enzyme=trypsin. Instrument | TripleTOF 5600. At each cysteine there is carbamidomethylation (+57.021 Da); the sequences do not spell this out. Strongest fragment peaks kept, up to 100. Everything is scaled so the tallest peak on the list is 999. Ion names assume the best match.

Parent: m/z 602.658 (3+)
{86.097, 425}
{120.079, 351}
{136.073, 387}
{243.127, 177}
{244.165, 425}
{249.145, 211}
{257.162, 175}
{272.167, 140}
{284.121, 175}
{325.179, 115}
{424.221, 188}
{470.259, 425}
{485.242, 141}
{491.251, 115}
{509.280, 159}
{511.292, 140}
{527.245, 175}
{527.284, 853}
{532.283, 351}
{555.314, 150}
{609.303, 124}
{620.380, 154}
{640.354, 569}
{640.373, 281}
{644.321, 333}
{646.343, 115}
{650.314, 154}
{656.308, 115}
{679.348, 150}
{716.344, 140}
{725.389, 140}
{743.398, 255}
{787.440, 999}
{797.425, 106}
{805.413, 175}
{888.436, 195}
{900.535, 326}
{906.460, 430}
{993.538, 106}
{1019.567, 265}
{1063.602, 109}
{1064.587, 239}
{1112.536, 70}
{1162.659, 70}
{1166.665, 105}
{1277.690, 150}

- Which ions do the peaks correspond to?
  244.165 [y(2)]; 470.259 [y(4)]; 527.284 [y(5)]; 640.373 [y(6)]; 787.440 [y(7)]; 900.535 [y(8)]; 1063.602 [y(9)]; 1162.659 [y(10)]; 1277.690 [y(11)]; 644.321 [b(7)]; 743.398 [b(8)]; 906.460 [b(9)]; 1019.567 [b(10)]; 509.280 [y(5)-H2O]; 511.292 [b(6)-H2O]; 725.389 [b(8)-H2O]; 888.436 [b(9)-H2O]; 491.251 [LDVY internal]; 86.097 [imm(L/I)]; 120.079 [imm(F)]; 136.073 [imm(Y)]

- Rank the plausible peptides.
  1. STGGILDVYIFLGPEPK, confident, 99%

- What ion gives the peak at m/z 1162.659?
  m/z: 1162.659 | Ion: y(10) | Description: the last 10 residues (VYIFLGPEPK), charge 1+

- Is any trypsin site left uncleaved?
  The peptide contains none.